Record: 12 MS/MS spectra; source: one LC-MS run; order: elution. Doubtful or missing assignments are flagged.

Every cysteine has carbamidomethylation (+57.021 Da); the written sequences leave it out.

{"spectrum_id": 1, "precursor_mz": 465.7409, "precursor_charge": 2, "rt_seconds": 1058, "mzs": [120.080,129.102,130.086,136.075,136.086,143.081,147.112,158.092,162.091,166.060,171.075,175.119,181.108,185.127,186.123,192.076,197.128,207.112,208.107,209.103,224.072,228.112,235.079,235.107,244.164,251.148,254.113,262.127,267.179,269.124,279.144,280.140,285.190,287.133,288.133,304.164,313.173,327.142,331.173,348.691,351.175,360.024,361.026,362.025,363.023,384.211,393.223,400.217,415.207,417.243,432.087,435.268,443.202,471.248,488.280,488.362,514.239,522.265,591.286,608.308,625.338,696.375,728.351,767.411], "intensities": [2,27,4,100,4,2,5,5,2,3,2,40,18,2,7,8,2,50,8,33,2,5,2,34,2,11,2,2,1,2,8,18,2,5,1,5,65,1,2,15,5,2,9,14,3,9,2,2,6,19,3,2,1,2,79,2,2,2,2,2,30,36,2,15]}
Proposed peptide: YAAHALER, probability 99%
Share of listed intensity explained: 78%
Bond coverage: 6 of 7
Species: Mus musculus
Termini: one end was not made by the enzyme
Peak labels:
ion	m/z
immonium Y	136.075
internal AA	143.081
y1-NH3	158.092
y1	175.119
internal AH-CO	181.108
internal AL	185.127
a2	207.112
internal AH	209.103
b2	235.107
internal AAH	280.140
y2-NH3	287.133
b3-H2O	288.133
y5++	313.173
y6++	348.691
internal AAHA	351.175
y7++	384.211
internal AHAL	393.223
y3-NH3	400.217
a4	415.207
y3	417.243
b4	443.202
y4	488.280
b5	514.239
y5-NH3	608.308
y5	625.338
y6	696.375
y7	767.411

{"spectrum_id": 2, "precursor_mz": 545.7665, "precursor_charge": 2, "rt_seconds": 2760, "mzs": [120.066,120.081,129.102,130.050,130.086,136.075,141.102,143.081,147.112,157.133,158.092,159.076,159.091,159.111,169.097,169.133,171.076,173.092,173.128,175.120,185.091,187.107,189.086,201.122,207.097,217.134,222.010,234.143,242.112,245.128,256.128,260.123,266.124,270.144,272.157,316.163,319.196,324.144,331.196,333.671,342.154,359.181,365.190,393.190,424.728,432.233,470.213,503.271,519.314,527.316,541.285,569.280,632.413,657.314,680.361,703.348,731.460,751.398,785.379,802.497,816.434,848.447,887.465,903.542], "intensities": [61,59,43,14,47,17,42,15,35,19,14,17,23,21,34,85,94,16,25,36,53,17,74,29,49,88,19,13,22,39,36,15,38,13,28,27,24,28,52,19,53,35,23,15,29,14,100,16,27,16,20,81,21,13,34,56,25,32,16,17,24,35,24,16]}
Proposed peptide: GFHQVPFAST, probability 99%
Share of listed intensity explained: 28%
Bond coverage: 6 of 9
Species: Mus musculus
Termini: one end was not made by the enzyme
Peak labels:
ion	m/z
y1	120.066
immonium F	120.081
y2-H2O	189.086
y2	207.097
y3-H2O	260.123
internal PFA	316.163
b3-H2O	324.144
b6++	333.671
b3	342.154
internal HQV	365.190
b4	470.213
a5	541.285
b5	569.280

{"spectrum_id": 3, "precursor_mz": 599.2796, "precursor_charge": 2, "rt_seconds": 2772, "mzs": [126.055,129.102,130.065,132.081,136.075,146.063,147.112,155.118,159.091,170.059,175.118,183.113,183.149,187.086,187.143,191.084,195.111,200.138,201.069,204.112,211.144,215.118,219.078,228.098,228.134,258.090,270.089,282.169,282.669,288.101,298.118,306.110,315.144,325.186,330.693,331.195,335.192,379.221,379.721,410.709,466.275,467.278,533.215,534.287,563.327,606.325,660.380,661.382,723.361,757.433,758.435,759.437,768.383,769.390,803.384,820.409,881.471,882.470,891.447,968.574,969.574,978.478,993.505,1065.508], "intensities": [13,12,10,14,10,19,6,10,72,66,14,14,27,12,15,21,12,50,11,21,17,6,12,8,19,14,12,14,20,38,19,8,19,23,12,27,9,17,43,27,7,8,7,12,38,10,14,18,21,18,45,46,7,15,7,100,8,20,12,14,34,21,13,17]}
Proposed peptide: MSSAPCFQIR as its M+1 isotope, probability 99%
Share of listed intensity explained: 27%
Bond coverage: 7 of 9
Species: Mus musculus
Peak labels:
ion	m/z
y1	175.118
a2	191.084
b2-H2O	201.069
b2	219.078
b3-H2O	288.101
b3	306.110
y6++	410.709
internal PCFQ	533.215
y4	563.327
y5	723.361
y6-NH3	803.384
y6	820.409
y7	891.447
y8	978.478
y9	1065.508

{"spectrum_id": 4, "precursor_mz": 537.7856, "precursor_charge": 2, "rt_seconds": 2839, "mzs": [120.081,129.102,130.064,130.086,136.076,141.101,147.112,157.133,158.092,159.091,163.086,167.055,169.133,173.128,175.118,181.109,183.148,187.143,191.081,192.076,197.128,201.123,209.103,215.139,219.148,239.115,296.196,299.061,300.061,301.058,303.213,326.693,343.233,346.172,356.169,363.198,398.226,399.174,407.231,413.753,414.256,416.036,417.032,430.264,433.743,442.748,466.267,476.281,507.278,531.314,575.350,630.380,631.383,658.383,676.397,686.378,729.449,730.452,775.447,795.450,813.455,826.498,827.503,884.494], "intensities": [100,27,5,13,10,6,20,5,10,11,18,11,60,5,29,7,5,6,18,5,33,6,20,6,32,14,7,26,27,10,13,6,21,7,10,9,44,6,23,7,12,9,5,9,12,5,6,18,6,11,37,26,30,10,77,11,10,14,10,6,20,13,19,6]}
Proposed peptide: [Carbamyl]-FAHTVITSR, probability 90%
Share of listed intensity explained: 51%
Bond coverage: 7 of 8
Species: Bos taurus
Peak labels:
ion	m/z
immonium F	120.081
y1-NH3	158.092
a1	163.086
internal TV-CO	173.128
y1	175.118
internal AH-CO	181.109
internal IT-CO	187.143
b1	191.081
internal IT-H2O	197.128
internal TV	201.123
internal AH	209.103
internal IT	215.139
internal HT	239.115
y3-NH3	346.172
y3	363.198
y7-H2O++	398.226
b3	399.174
y7++	407.231
y8-H2O++	433.743
y8++	442.748
y4	476.281
y5	575.350
y6-H2O	658.383
y6	676.397
y7-H2O	795.450
y7	813.455
y8	884.494

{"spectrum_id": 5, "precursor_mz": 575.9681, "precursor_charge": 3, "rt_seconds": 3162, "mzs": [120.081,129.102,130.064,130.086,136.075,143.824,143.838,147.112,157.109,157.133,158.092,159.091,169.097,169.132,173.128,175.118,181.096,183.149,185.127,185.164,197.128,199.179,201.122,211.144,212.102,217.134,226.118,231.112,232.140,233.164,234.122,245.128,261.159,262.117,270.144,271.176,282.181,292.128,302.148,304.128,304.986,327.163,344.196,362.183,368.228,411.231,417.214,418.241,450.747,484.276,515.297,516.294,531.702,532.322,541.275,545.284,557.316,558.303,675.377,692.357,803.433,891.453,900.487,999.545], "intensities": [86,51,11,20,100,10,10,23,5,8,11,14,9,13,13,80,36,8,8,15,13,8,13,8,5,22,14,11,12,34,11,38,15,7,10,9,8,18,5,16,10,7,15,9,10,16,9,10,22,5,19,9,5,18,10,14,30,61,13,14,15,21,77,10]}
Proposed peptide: YQFSSIVPQESVGKR as its M+1 isotope, probability 90%
Share of listed intensity explained: 35%
Bond coverage: 5 of 14
Species: Mus musculus
Peak labels:
ion	m/z
immonium F	120.081
immonium Y	136.075
y1-H2O	157.109
y1-NH3	158.092
y1	175.118
b2	292.128
y8++	450.747
y6	675.377
y7	803.433
y8	900.487

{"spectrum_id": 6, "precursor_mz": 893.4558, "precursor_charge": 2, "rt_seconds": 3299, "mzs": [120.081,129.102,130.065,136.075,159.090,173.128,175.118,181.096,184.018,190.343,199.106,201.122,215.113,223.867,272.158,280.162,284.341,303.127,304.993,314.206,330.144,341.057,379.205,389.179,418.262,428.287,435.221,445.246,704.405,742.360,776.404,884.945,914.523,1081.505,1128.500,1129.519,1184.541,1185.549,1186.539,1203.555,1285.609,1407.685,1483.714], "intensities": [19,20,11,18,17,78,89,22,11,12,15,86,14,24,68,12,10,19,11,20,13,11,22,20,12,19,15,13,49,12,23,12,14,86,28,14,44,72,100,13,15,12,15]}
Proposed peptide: SLAYLRPYQGQEFGR as its M+1 isotope, probability 85%
Share of listed intensity explained: 47%
Bond coverage: 6 of 14
Species: Mus musculus
Peak labels:
ion	m/z
immonium F	120.081
immonium Y	136.075
a2	173.128
y1	175.118
b2	201.122
y2-NH3	215.113
b3	272.158
y3	379.205
internal PYQ	389.179
b4	435.221
b6	704.405
y9	1081.505

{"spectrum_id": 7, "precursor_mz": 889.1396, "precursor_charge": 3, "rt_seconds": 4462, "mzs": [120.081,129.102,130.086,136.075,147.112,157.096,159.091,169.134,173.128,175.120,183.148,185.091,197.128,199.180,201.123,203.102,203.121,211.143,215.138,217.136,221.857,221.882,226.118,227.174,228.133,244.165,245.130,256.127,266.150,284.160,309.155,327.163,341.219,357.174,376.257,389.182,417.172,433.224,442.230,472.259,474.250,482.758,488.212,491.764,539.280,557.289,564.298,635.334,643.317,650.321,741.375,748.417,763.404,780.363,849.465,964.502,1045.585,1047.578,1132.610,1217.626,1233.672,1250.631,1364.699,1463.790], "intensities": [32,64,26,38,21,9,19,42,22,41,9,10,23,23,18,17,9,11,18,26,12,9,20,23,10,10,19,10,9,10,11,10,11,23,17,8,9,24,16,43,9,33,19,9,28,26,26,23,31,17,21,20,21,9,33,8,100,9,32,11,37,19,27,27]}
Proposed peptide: TTPSATSLPQTVVM[Oxidation]TSPVTLASQTTK as its M+2 isotope, probability 45% or TTPSATSLP[Oxidation]QTVVMTSPVTLASQTTK as its M+2 isotope, probability 40%
Species: Mus musculus
Peak labels, assuming the first:
ion	m/z
y1-H2O	129.102
y1-NH3	130.086
y1	147.112
b2-H2O	185.091
b2	203.102
internal PSA	256.127
internal SPV-H2O	266.150
internal SPV	284.160
internal PQT-H2O	309.155
internal PQT	327.163
internal TPSA	357.174
internal PSATSL	557.289
y5	564.298
y6	635.334
b8-H2O	741.375
y7	748.417
y8	849.465
y10	1045.585
y11	1132.610
y12	1233.672

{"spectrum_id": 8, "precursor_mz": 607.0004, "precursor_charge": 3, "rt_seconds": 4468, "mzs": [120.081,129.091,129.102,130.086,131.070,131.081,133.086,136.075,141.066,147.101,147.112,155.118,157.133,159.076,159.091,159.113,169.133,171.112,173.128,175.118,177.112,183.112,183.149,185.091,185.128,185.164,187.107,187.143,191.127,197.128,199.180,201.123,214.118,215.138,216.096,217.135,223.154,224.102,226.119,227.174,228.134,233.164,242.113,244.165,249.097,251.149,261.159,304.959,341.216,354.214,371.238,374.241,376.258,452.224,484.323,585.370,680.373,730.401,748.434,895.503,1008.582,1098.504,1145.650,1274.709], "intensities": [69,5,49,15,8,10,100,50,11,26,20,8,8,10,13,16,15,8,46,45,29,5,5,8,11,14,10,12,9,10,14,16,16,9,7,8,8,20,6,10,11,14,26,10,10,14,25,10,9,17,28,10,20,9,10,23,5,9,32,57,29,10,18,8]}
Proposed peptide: GTTVSVQHLFYTLPVR as its M+1 isotope, probability 99%
Share of listed intensity explained: 39%
Bond coverage: 10 of 15
Species: Mus musculus
Peak labels:
ion	m/z
immonium F	120.081
a2	131.081
immonium Y	136.075
b2-H2O	141.066
b2	159.076
y1	175.118
b3-H2O	242.113
y3-NH3	354.214
y3	371.238
internal SVQH	452.224
y4	484.323
y5	585.370
y12++	730.401
y6	748.434
y7	895.503
y8	1008.582
y9	1145.650

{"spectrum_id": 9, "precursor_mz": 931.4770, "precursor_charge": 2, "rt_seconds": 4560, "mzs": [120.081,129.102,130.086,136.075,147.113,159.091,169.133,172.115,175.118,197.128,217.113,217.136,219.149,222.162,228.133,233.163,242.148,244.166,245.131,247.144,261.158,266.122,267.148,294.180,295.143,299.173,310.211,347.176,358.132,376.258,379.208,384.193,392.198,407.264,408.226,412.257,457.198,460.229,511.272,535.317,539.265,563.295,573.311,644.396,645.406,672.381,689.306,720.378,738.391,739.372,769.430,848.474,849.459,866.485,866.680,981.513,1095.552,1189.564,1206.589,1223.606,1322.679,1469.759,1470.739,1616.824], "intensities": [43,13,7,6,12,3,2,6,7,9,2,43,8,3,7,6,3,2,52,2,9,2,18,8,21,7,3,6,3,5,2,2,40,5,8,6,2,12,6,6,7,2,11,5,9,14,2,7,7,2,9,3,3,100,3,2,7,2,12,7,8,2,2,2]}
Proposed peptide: MLFFVQNDPPHQLFK as its M+1 isotope, probability 99%
Share of listed intensity explained: 83%
Bond coverage: 13 of 14
Peak labels:
ion	m/z
immonium F	120.081
y1-H2O	129.102
y1-NH3	130.086
y1	147.113
a2	217.136
internal FV-CO	219.149
internal VQ	228.133
internal LF-CO	233.163
internal QL	242.148
b2	245.131
internal FV	247.144
internal LF	261.158
internal HQ	266.122
internal FF-CO	267.148
y2	294.180
internal FF	295.143
internal QND	358.132
internal HQL	379.208
b3	392.198
y3	407.264
internal LFF	408.226
internal PPHQ	460.229
a4	511.272
y4	535.317
b4	539.265
internal PPHQL	573.311
y5	672.381
internal PPHQLF	720.378
y6	769.430
y7-NH3	849.459
y7	866.485
y8	981.513
y9	1095.552
b10	1189.564
y10-NH3	1206.589
y10	1223.606
y11	1322.679
y12	1469.759
y13	1616.824

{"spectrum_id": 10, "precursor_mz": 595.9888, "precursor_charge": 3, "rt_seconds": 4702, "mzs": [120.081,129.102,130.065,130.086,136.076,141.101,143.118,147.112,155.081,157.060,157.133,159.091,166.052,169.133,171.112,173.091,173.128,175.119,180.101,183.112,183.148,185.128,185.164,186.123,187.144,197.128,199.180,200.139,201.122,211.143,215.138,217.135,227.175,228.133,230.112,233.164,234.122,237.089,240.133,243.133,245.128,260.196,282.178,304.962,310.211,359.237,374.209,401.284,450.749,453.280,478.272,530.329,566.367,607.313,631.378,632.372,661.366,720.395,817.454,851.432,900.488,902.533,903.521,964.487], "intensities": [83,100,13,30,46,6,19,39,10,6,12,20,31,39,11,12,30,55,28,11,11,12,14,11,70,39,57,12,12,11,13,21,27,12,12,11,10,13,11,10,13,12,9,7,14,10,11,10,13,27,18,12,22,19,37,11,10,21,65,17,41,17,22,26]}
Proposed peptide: no peptide assigned

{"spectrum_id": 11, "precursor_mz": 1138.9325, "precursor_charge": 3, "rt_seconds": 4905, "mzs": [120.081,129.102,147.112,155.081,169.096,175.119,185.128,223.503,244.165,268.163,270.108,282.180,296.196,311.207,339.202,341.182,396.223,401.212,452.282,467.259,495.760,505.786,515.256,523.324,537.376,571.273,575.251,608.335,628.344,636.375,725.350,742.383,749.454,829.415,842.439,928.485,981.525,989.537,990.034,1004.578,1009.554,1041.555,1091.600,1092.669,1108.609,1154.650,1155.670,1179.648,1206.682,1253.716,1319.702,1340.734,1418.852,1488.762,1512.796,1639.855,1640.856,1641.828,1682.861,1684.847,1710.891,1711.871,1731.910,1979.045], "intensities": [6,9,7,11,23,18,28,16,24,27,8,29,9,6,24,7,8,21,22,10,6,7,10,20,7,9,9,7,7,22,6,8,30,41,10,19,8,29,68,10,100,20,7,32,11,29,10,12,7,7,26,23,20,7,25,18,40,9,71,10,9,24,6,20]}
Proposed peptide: LDSPSAPDKPVVLPAIMPGDSFAVPLHLTSWR as its M+1 isotope, probability 60%
Peak labels:
ion	m/z
immonium F	120.081
y1	175.119
internal AVP	268.163
internal PGD	270.108
internal LPA	282.180
internal PVV	296.196
internal PDK	341.182
b6	571.273
y8	1009.554
y9-NH3	1091.600
y9	1108.609
y10	1179.648
b13	1319.702
y31-H2O++	1641.828
y15	1682.861
b17	1731.910

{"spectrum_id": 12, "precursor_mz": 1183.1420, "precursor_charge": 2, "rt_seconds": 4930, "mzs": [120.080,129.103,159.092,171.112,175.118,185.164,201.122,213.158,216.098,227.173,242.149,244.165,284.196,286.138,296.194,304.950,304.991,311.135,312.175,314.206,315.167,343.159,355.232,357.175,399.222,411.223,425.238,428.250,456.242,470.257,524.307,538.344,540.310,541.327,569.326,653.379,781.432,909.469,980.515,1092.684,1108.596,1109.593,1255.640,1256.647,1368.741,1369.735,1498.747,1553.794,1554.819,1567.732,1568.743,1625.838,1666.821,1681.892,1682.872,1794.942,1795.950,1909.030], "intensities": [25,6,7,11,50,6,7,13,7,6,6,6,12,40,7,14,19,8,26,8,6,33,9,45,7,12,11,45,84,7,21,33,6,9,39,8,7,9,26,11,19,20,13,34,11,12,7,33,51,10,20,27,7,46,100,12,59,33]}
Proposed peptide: LGDAVILGAGQLFQAQQDLLHR as its M+2 isotope, probability 60% or LGDAVILGAGQ[Deamidated]LFQAQQDLLHR as its M+1 isotope, probability 40%
Species: Mus musculus
Peak labels, assuming the first:
ion	m/z
immonium F	120.080
b2	171.112
y1	175.118
internal VI-CO	185.164
internal VI	213.158
internal IL	227.173
internal QL	242.149
internal AVI	284.196
b3	286.138
y2	312.175
internal GDAV	343.159
internal ILGA	355.232
b4	357.175
internal DAVI	399.222
a5	428.250
b5	456.242
internal QDLL	470.257
y4	538.344
b6	569.326
y5	653.379
y6	781.432
y8	980.515
y9	1108.596
y9 isotope	1109.593
y10	1255.640
y10 isotope	1256.647
y11	1368.741
y11 isotope	1369.735
y13	1553.794
y15	1681.892
y16	1794.942
y16 isotope	1795.950

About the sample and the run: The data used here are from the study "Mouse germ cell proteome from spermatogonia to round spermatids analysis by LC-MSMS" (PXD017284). The sample derives from Mus musculus. enzyme=trypsin. The spectra come from Q Exactive HF, and fragmentation was by HCD.